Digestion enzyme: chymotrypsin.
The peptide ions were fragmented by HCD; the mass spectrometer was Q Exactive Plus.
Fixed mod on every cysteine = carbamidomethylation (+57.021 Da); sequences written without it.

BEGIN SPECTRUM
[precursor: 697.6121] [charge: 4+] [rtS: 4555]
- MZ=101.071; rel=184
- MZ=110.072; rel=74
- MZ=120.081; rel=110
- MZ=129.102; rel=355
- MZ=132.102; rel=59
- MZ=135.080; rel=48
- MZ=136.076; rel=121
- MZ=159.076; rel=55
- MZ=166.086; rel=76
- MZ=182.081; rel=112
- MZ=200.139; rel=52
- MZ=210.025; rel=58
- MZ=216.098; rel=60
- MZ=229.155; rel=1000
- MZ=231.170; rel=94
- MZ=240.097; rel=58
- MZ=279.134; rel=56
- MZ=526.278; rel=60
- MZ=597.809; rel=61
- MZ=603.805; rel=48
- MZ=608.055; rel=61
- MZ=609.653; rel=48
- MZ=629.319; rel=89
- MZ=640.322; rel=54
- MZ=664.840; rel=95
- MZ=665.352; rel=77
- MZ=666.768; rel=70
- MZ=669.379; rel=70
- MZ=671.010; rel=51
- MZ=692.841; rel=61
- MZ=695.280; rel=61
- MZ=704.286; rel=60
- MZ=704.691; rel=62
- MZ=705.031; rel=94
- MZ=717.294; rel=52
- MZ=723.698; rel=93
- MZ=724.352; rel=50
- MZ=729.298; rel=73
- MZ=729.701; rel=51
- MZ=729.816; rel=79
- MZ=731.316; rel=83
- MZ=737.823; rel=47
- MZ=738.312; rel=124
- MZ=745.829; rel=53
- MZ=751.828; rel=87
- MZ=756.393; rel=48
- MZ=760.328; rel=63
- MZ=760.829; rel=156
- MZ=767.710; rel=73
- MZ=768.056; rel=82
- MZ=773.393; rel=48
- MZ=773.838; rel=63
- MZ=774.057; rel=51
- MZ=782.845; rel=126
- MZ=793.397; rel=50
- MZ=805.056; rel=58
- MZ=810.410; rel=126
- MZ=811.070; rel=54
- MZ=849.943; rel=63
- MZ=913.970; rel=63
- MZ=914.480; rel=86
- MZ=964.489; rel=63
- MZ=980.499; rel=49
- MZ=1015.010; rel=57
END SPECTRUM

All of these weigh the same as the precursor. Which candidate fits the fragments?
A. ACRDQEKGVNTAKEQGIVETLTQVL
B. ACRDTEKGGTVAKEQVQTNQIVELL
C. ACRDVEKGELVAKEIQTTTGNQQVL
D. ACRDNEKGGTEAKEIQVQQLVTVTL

Answer: C

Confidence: 99%
Peaks accounted for: 132.102 [y1], 231.170 [y2], 731.316 [b6], 629.319 [b11++], 664.840 [b12++], 793.397 [b14++], 849.943 [b15++], 913.970 [b16++], 609.653 [b16+++], 964.489 [b17++], 1015.010 [b18++], 729.701 [b20+++], 767.710 [b21+++], 810.410 [b22+++], 101.071 [imm. Q]